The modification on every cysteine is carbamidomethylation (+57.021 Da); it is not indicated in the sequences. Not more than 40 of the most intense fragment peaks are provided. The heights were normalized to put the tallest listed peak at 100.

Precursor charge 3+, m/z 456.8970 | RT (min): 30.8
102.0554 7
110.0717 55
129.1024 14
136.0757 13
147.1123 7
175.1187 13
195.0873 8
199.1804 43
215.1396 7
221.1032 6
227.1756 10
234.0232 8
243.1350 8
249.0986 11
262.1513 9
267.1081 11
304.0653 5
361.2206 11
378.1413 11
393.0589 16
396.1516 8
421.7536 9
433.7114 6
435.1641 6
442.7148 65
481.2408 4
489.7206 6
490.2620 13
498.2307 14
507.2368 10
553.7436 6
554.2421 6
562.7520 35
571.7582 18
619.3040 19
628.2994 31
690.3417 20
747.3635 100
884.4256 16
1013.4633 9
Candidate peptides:
1) LLEEHGAEEVSR (confidence 0.99)
PTMs: none | Monoisotopic mass: 1367.6681 Da | Precursor mass error: +0.8 ppm | Bond coverage: 11 of 11 | Precursor neutral mass: 1367.669 Da
Peak labels: [(102.0554, "E immonium"), (110.0717, "H immonium"), (175.1187, "y1"), (195.0873, "int(HG)"), (199.1804, "a2"), (215.1396, "int(LE-CO)"), (227.1756, "b2"), (243.1350, "int(LE)"), (249.0986, "int(EH-H2O)"), (262.1513, "y2"), (267.1081, "int(EH)"), (361.2206, "y3"), (378.1413, "int(EEH-H2O)"), (396.1516, "int(EEH)"), (433.7114, "y8-H2O++"), (442.7148, "y8++"), (490.2620, "y4"), (498.2307, "y9-H2O++"), (507.2368, "y9++"), (562.7520, "y10-H2O++"), (571.7582, "y10++"), (619.3040, "y5"), (628.2994, "y11++"), (690.3417, "y6"), (747.3635, "y7"), (884.4256, "y8"), (1013.4633, "y9")]

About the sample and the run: The protein sample was treated with trypsin for digestion. Fragment spectra were generated by HCD and measured on Q Exactive.